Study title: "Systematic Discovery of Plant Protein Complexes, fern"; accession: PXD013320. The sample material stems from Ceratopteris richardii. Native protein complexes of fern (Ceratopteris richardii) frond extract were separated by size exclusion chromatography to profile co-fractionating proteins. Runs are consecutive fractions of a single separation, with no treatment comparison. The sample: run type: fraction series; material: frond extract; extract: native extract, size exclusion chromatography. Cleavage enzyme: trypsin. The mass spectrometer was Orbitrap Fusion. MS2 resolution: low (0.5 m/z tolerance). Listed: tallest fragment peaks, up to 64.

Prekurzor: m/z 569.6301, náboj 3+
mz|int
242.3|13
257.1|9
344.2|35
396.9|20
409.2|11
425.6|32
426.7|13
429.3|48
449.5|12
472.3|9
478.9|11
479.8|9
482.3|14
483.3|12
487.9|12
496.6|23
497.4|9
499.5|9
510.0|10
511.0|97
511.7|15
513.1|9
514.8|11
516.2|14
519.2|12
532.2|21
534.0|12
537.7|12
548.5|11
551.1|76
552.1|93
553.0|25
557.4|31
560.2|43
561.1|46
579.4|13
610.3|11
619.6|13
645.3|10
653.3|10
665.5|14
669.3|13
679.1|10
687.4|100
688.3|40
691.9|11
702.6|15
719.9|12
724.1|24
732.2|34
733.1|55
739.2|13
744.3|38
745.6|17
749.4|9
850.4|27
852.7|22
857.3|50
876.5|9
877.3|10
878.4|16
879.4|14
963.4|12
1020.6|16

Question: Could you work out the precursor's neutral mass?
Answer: 1705.868 Da, from (m/z − 1.00728) × 3.

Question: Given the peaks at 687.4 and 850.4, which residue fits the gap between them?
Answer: Here the gap is 163.0, a match for tyrosine (Y) with its residue mass of 163.1.

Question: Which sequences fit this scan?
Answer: SHVYSAVLYPDNTLK
Conf.: 99%

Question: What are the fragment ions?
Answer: y6++ or y3-NH3+ 344.2, y7++ 425.6, b8++ 429.3, y8++ 482.3, b9++ 511.0, b6+ 645.3, y6+ 687.4, y6+ M+1 688.3, b7+ 744.3, y7+ 850.4, b8+ 857.3

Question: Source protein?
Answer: Calnexin (KP509_17G045700, A0A8T2SXH7), residues 174 to 188.

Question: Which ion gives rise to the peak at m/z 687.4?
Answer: The peak at m/z 687.4 is the ion y6+, which here means the last 6 residues (PDNTLK), charge 1+.

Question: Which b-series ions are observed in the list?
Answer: b6, b7, b8 and b9.